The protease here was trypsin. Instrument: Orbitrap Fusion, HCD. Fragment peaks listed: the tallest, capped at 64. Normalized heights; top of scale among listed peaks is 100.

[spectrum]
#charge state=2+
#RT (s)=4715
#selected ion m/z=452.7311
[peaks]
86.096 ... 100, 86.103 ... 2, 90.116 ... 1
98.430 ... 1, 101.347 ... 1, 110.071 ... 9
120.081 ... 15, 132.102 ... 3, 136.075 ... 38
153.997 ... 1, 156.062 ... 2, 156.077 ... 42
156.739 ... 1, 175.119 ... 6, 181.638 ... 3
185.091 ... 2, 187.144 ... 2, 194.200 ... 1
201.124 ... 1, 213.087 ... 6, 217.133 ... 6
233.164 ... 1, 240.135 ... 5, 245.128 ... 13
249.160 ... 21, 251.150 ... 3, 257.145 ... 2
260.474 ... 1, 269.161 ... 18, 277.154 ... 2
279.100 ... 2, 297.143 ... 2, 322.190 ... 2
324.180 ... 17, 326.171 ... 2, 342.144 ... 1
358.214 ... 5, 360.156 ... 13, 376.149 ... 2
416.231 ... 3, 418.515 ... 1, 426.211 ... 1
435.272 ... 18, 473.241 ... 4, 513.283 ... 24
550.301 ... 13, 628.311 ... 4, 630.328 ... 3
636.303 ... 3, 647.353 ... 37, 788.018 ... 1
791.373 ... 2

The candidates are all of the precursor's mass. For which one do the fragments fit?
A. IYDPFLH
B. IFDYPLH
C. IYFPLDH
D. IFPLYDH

A, i.e. IYDPFLH. Matched ions (b and y): 9 for A, 4 for B, 4 for C and 3 for D.

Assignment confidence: 0.99
Peak labels:
86.096: imm(L/I)
156.077: y(1)
136.075: imm(Y)
513.283: y(4)
249.160: a(2)
269.161: y(2)
120.081: imm(F)
360.156: internal DPF
245.128: internal PF
110.071: imm(H)
213.087: internal DP
217.133: internal PF-CO
358.214: internal PFL
473.241: internal DPFL
628.311: y(5)
416.231: y(3)
636.303: b(5)
251.150: y(2)-H2O
185.091: internal DP-CO
791.373: y(6)
279.100: internal YD
376.149: internal YDP
257.145: y(4)++
277.154: b(2)